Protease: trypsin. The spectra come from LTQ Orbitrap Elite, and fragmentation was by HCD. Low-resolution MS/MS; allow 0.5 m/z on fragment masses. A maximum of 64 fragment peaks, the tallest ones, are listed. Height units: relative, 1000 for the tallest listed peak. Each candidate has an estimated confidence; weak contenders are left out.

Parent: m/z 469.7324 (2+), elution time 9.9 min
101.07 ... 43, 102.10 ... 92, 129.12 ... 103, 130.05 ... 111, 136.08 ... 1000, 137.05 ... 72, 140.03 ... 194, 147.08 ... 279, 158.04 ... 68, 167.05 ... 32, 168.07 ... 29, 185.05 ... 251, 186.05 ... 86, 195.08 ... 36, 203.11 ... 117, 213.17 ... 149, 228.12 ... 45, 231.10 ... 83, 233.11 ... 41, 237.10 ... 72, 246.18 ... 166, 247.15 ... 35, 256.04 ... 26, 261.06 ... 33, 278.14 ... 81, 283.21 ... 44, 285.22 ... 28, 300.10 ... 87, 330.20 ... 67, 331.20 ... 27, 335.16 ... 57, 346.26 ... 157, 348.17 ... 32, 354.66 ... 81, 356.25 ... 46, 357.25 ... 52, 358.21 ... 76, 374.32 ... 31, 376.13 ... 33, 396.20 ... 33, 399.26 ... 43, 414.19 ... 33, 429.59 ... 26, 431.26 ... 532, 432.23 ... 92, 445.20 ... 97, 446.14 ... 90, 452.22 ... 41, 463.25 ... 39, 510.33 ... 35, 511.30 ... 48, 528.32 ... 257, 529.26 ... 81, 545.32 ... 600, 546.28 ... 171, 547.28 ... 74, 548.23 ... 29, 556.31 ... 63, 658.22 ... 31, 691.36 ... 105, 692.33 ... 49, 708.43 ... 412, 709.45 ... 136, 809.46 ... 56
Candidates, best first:
  ETYNGQVK | secure, 99%
Elemental formula: C40H63N11O15
Monoisotopic mass: 937.4505 Da
Intensity explained: 68%
Bond coverage: 7 of 7
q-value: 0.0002
Protein: IMP dehydrogenase/GMP reductase (Ccel_0394, B8I5W2)
Protein's organism: Ruminiclostridium cellulolyticum
Order not shown by the fragments: none
Labelled peaks:
m/z 102.10: a1
m/z 129.12: y1-H2O
m/z 130.05: y1-NH3
m/z 136.08: Imm-Y
m/z 147.08: y1
m/z 203.11: a2
m/z 213.17: b2-H2O
m/z 228.12: y2-H2O
m/z 231.10: b2
m/z 246.18: y2
m/z 354.66: y6^2
m/z 356.25: y3-H2O
m/z 357.25: y3-NH3
m/z 374.32: y3
m/z 376.13: b3-H2O
m/z 414.19: y4-NH3
m/z 431.26: y4
m/z 432.23: y4 isotope
m/z 528.32: y5-NH3
m/z 529.26: y5-NH3 isotope
m/z 545.32: y5
m/z 546.28: y5 isotope
m/z 691.36: y6-NH3
m/z 692.33: y6-NH3 isotope
m/z 708.43: y6
m/z 709.45: y6 isotope
m/z 809.46: y7